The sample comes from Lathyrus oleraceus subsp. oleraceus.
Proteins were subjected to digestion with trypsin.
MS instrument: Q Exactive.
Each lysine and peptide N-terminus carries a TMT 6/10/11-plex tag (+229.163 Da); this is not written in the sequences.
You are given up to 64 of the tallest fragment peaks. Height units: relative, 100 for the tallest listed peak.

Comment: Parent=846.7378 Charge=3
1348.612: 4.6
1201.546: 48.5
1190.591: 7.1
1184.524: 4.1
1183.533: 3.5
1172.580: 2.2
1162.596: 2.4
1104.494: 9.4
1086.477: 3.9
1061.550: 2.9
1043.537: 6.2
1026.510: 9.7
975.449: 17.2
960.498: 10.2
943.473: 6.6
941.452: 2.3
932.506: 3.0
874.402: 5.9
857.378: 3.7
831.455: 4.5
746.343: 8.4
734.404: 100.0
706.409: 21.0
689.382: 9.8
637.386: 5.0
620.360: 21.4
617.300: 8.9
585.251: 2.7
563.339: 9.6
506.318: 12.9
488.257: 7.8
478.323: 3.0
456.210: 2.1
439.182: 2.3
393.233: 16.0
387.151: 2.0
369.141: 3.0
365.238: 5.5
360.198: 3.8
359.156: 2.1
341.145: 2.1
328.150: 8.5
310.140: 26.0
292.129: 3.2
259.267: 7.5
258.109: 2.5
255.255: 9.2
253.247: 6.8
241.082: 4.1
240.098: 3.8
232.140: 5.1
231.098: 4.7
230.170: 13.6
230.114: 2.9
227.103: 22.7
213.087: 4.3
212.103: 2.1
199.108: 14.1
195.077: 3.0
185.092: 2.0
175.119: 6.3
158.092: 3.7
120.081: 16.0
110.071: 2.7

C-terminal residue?
Arginine, R.

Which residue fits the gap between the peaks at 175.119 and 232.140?
Observed difference: 57.021. Matching residue: glycine (G). Residue mass: 57.021.

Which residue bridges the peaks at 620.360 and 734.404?
Between the peaks lies a gap of 114.044, matching asparagine (N), for which the residue mass is 114.043.

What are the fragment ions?
120.081 is imm. F, 158.092 is y1-17, 175.119 is y1, 199.108 is PE-28 internal, 212.103 is NP internal, 213.087 is ET-18 internal, 227.103 is PE internal, 230.114 is TQ internal, 230.170 is tag ion, 231.098 is ET internal, 232.140 is y2, 240.098 is QE-18 internal, 258.109 is QE internal, 310.140 is PET-18 internal, 328.150 is PET internal, 341.145 is NPE internal, 359.156 is ETQ internal, 360.198 is y3, 365.238 is a1, 369.141 is QEE-18 internal, 387.151 is QEE internal, 393.233 is b1, 456.210 is PETQ internal, 478.323 is a2, 488.257 is y4, 506.318 is b2, 563.339 is b3, 585.251 is PETQE internal, 617.300 is y5, 620.360 is b4, 706.409 is a5, 734.404 is b5, 746.343 is y6, 831.455 is b6, 857.378 is y7-17, 874.402 is y7, 932.506 is a7, 943.473 is b7-17, 960.498 is b7, 975.449 is y8, 1043.537 is b8-18, 1061.550 is b8, 1086.477 is y9-18, 1104.494 is y9, 1162.596 is a9, 1172.580 is b9-18, 1183.533 is y10-18, 1184.524 is y10-17, 1190.591 is b9, 1201.546 is y10, 1348.612 is y11

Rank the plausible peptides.
YLGGNPETEFPETQEEQQGR
Estimated confidence: secure, 99%
Alternatives: none close

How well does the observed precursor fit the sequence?
The expected m/z is 846.7364, making the error +1.7 ppm.

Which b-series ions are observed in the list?
b1, b2, b3, b4, b5, b6, b7, b8 and b9.

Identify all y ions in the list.
y1, y2, y3, y4, y5, y6, y7, y8, y9, y10 and y11.

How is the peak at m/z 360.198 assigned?
Ion y3 is the peak at m/z 360.198: the last 3 residues (QGR), charge 1+.